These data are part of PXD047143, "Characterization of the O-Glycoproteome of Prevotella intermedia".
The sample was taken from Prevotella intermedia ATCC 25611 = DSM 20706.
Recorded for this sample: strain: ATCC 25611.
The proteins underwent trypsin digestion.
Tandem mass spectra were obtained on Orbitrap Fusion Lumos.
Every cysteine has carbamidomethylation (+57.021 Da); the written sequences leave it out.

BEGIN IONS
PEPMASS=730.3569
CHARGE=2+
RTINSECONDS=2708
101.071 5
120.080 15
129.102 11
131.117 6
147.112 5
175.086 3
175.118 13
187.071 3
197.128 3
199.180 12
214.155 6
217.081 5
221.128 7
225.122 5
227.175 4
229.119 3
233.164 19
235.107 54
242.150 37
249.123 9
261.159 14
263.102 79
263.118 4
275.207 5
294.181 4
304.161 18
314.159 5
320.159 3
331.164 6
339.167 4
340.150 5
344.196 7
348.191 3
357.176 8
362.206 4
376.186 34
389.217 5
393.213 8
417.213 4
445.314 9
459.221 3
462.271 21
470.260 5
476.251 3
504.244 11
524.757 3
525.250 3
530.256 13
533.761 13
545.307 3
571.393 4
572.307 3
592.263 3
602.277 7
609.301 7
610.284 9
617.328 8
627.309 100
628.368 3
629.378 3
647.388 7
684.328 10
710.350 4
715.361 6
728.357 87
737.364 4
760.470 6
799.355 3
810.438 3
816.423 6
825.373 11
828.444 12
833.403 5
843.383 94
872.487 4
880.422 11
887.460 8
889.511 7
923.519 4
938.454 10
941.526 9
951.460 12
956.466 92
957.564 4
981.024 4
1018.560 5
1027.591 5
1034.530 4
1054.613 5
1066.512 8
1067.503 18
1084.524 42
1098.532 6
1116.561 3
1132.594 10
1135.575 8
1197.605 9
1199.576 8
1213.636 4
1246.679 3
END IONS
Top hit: DFLQLDTPPEER (prob. 0.99)
Monoisotopic mass: 1458.6991 Da | Bond coverage: 9 of 11 | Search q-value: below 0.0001 | Source protein: DNA-directed RNA polymerase (rpoB, K4LMZ7) | Position in protein: 22-33 | Species: Prevotella intermedia | Measured neutral mass: 1458.699 Da | Order not shown by the fragments: D1-F2, P9-E10
Identified fragments:
101.071,imm(Q)
120.080,imm(F)
175.118,y1+
214.155,internal LQ-CO
217.081,internal DT
229.119,internal LD
233.164,internal FL-CO
235.107,a2+
242.150,internal LQ
261.159,internal FL
263.102,b2+
304.161,y2+
348.191,a3+
357.176,internal QLD
376.186,b3+
389.217,internal FLQ
470.260,internal LQLD
476.251,a4+
504.244,b4+
530.256,y4+
533.761,y9-H2O++
609.301,y5-H2O+
610.284,y5-NH3+
617.328,b5+
627.309,y5+
710.350,y6-H2O+
728.357,y6+
825.373,y7-H2O+
833.403,b7+
843.383,y7+
938.454,y8-H2O+
956.466,y8+
1066.512,y9-H2O+
1067.503,y9-NH3+
1084.524,y9+
1197.605,y10+